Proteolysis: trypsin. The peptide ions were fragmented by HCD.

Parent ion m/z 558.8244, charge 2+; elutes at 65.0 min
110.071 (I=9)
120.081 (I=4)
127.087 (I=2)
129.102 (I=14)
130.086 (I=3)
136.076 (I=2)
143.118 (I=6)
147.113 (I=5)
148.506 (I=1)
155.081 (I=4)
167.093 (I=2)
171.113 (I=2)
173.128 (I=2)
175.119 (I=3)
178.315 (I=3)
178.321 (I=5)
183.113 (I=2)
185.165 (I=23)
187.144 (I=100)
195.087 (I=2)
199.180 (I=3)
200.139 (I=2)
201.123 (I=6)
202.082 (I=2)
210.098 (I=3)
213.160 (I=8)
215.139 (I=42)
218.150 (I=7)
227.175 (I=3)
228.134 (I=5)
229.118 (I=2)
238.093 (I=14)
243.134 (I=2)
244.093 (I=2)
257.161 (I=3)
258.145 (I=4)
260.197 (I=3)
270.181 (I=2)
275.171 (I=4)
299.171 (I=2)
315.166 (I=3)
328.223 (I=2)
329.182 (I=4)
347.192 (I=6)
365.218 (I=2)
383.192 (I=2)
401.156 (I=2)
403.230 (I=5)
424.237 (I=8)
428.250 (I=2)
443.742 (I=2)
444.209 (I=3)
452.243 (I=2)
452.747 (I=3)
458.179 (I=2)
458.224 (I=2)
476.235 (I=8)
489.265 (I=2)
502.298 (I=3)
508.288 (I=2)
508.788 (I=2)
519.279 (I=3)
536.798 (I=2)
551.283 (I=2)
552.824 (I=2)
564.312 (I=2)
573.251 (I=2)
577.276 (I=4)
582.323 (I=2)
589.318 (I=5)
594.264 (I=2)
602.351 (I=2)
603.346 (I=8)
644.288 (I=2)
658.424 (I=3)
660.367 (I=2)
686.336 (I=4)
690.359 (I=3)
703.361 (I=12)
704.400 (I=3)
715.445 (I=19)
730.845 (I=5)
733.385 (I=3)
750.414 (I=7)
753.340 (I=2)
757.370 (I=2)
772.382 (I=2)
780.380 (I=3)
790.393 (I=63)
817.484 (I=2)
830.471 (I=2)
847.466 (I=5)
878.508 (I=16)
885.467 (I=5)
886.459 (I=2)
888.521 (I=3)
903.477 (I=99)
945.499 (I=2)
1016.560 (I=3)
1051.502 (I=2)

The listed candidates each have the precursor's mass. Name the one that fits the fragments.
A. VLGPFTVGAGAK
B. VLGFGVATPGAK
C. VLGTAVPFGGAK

Candidate A: VLGPFTVGAGAK.

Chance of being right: 99%
Identified fragments: Imm-F = 120.081; y1-18 = 129.102; y1-17 = 130.086; y1 = 147.113; a2 = 185.165; y2-18 = 200.139; y2-17 = 201.123; b2 = 213.160; y2 = 218.150; y3-18 = 257.161; y3-17 = 258.145; b3 = 270.181; y3 = 275.171; y4-17 = 329.182; y5 = 403.230; y9(2+) = 424.237; y10-18(2+) = 443.742; y10(2+) = 452.747; y6 = 502.298; y7 = 603.346; y8-17 = 733.385; y8 = 750.414; y9 = 847.466